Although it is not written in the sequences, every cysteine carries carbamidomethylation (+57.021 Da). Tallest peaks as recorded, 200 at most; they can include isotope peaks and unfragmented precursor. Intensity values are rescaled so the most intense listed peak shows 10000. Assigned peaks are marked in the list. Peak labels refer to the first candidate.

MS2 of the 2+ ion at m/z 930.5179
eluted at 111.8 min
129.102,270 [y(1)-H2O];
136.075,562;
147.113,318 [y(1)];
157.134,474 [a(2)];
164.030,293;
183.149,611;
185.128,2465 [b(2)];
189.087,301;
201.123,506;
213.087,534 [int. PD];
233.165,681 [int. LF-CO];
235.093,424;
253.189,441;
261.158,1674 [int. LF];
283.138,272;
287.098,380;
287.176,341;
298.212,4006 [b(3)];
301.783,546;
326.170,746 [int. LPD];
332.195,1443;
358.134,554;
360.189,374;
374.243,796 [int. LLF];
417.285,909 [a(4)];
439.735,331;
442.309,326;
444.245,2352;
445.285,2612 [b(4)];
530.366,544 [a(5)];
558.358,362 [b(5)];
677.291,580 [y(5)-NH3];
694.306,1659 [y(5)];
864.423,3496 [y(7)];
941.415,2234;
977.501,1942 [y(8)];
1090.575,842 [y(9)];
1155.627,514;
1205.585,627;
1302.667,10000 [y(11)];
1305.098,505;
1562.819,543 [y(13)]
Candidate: ALLFLPDIIGIW[+31.9898]QNSK
Posterior probability: 0.85
Modified residues: dioxidation on W12; Elemental formula: C88H138N20O24; Theoretical neutral mass: 1859.0193 Da; Matched intensity: 72%; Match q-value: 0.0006; Organism: Sordaria macrospora; Neutral mass: 1859.021 Da; Residues the ladder does not order: A1-L2, P6-D7, G10-I11, W12-S15

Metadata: The sample analysed here came from Sordaria macrospora. Recorded for this sample: strain: R19027 (wild type); genotype: wild type; genome: PRJNA391581; material: mycelium; time: 7 days; medium: BMM liquid medium; method: trypsin digestion, pH 8. The proteins were cleaved with trypsin.